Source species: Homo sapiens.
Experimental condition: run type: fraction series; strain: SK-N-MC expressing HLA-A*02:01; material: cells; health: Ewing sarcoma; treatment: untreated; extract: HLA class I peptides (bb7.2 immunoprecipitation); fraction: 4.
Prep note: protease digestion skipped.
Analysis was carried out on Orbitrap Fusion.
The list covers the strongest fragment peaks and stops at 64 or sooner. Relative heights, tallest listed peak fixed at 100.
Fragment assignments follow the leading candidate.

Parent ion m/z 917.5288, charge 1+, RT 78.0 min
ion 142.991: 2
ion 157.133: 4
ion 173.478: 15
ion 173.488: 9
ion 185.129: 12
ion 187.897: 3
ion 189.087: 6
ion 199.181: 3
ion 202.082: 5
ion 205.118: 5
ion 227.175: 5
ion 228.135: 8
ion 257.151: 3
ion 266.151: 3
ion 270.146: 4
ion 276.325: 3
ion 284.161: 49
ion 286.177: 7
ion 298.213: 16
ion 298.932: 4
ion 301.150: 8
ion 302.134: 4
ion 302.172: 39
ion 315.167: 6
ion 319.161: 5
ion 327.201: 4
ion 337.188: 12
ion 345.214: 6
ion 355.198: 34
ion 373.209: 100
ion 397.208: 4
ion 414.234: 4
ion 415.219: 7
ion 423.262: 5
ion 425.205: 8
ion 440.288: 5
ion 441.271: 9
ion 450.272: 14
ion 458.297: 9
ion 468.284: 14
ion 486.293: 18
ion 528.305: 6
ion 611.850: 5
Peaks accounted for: y(2) at 205.118, y(3) at 319.161, b(2) at 189.087, b(3) at 302.172, b(4) at 373.209, b(5) at 486.293, y(3)-H2O at 301.150, y(4)-H2O at 414.234, y(4)-NH3 at 415.219, y(5)-NH3 at 528.305, b(4)-H2O at 355.198, b(5)-H2O at 468.284, a(4) at 345.214, a(5) at 458.297, int(IA-CO) at 157.133, int(IA) at 185.129, int(IL-CO) at 199.181, int(NS) at 202.082, int(IL) at 227.175, int(LN) at 228.135, int(TIA) at 286.177, int(IAI) at 298.213, int(LNS) at 315.167
Candidate: STIAILNSV
Match probability: 0.99
Monoisotopic mass: 916.5229 Da; Bonds covered: 6 of 8; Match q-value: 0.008; Order not shown by the fragments: S1-T2, S8-V9